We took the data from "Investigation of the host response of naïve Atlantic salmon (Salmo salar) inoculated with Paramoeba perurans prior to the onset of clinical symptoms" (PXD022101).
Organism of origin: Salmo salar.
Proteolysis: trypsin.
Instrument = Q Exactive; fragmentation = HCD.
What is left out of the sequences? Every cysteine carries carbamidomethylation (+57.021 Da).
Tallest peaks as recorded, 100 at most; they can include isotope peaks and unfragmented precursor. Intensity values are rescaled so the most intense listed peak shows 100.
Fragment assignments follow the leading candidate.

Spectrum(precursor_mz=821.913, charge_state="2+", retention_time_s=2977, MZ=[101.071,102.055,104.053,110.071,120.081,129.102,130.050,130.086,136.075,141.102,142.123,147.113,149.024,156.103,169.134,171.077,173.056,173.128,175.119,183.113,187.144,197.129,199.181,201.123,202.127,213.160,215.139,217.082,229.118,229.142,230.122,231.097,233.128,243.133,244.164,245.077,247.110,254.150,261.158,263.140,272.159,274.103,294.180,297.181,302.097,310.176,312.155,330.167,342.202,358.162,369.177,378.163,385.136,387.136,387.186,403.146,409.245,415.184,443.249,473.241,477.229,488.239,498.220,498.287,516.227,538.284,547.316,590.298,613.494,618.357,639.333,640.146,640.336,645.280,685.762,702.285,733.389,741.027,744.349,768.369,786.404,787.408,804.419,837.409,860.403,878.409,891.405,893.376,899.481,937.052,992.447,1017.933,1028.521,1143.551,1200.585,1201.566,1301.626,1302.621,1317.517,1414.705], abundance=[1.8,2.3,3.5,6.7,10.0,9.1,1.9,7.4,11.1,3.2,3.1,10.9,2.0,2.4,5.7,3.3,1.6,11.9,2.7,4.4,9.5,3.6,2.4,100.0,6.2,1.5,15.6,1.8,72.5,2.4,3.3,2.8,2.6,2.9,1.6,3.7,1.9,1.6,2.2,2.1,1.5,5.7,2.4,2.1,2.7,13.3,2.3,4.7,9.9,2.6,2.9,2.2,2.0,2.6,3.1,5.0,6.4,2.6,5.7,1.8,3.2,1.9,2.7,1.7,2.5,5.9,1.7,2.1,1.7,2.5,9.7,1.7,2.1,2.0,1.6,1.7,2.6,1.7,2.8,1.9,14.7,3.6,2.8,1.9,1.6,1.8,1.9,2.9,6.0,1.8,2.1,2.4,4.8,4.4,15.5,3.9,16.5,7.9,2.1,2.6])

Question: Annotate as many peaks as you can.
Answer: y1 +K 147.113; y2 +Y 310.176; y3 +V 409.245; y4 +E 538.284; y5 +T 639.333; y6 +F 786.404; y7 +L 899.481; y8 +E 1028.521; y9 +D 1143.551; y10 +G 1200.585; y11 +T 1301.626; y12 +I 1414.705; b2 +DI 229.118; b3 +I 342.202; b4 +T 443.249; b7 +GDE 744.349; y1-H2O 129.102; y1-NH3 130.086; a2 201.123; internal GD 173.056; internal IT-CO 187.144; internal IT-H2O 197.129; internal IT 215.139; internal DE-CO 217.082; internal TE 231.097; internal EL 243.133; internal DE 245.077; internal ITG-H2O 254.150; internal LF 261.158; internal VY 263.140; internal ITG 272.159; internal TGD 274.103; internal GDE 302.097; internal TEV-H2O 312.155; internal TEV 330.167; internal DEL 358.162; internal FTE 378.163; internal ITGD 387.186; internal TGDE 403.146; internal GDEL 415.184; E immonium 102.055; F immonium 120.081; Y immonium 136.075; a2 13C 202.127; b2 13C 230.122; y5 13C 640.336; y6 13C 787.408; y11 13C 1302.621

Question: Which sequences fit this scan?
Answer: DIITGDELFTEVYK
Probability: 0.99

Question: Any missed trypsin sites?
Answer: No site was missed.